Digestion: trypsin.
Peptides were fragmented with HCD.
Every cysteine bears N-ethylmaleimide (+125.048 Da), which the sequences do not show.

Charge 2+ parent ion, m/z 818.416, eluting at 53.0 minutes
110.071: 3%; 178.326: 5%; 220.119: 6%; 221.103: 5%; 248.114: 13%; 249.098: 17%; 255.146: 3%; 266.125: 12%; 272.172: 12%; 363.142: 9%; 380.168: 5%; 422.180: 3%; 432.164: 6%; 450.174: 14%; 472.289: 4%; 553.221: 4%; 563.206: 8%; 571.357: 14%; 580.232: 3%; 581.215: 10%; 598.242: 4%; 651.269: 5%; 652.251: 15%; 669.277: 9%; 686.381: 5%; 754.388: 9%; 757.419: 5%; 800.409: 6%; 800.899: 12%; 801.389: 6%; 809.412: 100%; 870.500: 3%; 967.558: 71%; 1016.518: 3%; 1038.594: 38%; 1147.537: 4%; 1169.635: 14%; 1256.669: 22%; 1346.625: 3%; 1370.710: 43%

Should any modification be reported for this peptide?
No modifications to list.

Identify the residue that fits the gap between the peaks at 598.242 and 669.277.
The gap equals 71.035 and corresponds to alanine (A), which has a residue mass of 71.037.

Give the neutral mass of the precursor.
Using (m/z − 1.00728) × 2, the mass is 1634.817 Da.

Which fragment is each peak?
y2 272.172
y4 472.289
y5 571.357
y6 686.381
y7 757.419
y8 870.500
y9 967.558
y10 1038.594
y11 1169.635
y12 1256.669
y13 1370.710
y14 2+ 754.388
b2 266.125
b3 380.168
b5 598.242
b6 669.277
y2-NH3 255.146
b2-H2O 248.114
b2-NH3 249.098
b3-NH3 363.142
b4-NH3 450.174
b5-H2O 580.232
b5-NH3 581.215
b6-H2O 651.269
b6-NH3 652.251
precursor-H2O 2+ 809.412
imm. H 110.071

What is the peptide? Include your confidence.
QHNSMAPLADVTVPR - confident, 99%

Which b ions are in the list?
b2, b3, b5 and b6.

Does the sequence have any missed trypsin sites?
No site was missed.

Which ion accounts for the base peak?
The peak at m/z 809.412 is assigned to precursor-H2O 2+, which represents the whole peptide after loss of water.